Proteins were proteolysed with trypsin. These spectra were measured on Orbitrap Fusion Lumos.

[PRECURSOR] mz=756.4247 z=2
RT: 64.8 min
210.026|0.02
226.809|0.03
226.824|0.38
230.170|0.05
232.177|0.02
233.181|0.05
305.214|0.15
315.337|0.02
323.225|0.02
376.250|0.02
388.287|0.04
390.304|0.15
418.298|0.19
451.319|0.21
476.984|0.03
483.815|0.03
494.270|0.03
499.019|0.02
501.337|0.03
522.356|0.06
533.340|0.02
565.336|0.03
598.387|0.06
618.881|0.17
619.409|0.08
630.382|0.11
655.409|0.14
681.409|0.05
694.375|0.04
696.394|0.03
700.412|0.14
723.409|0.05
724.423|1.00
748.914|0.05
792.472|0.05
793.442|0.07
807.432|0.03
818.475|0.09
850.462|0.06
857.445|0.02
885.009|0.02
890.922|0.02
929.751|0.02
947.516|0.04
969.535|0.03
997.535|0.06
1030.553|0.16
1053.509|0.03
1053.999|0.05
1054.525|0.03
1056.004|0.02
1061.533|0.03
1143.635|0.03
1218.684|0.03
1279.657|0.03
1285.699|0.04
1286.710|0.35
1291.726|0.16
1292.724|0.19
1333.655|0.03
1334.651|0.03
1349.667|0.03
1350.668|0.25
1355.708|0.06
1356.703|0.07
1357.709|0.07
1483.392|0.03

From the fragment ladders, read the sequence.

Precursor m/z 756.4247 at 2+ works out to 1510.835 Da neutral mass.

y ladder, read from the C-terminal end, beginning with water plus a proton (19.018):
y1 451.319: +432.301 = K(+304.21)
y2 598.387: +147.068 = F
y3 655.409: +57.022 = G
y4 818.475: +163.066 = Y
y5 947.516: +129.041 = E
Remaining mass between the last y ion and MH+: 564.33 = maybe L/I + M(+15.99), or P + Y, after taking off the terminal +304.21; order not shown

b ions read from the N-terminal end; the starting point is a proton (1.007):
b1 418.298: +417.291 = L/I with the terminal +304.21
b2 565.336: +147.038 = M(+15.99)
b3 694.375: +129.039 = E
b4 857.445: +163.070 = Y
b6 1061.533: +204.088 = maybe F + G; order not shown
What is left from the last b ion to MH+ less water: 432.30 = K(+304.21)

The matched peptide is [TMTpro]-IM[Oxidation]EYGFK[TMTpro], calculated mass 1510.835 Da. The ladders do not distinguish L from I.

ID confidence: 0.99
Interpreted peaks: 305.214 [whole tag]; 390.304 [a1]; 418.298 [b1]; 451.319 [y1]; 501.337 [b2-CH4SO]; 565.336 [b2]; 598.387 [y2]; 630.382 [b3-CH4SO]; 655.409 [y3]; 694.375 [b3]; 724.423 [precursor-CH4SO^2]; 793.442 [b4-CH4SO]; 818.475 [y4]; 850.462 [b5-CH4SO]; 857.445 [b4]; 947.516 [y5]; 997.535 [b6-CH4SO]; 1030.553 [y6-CH4SO]; 1061.533 [b6]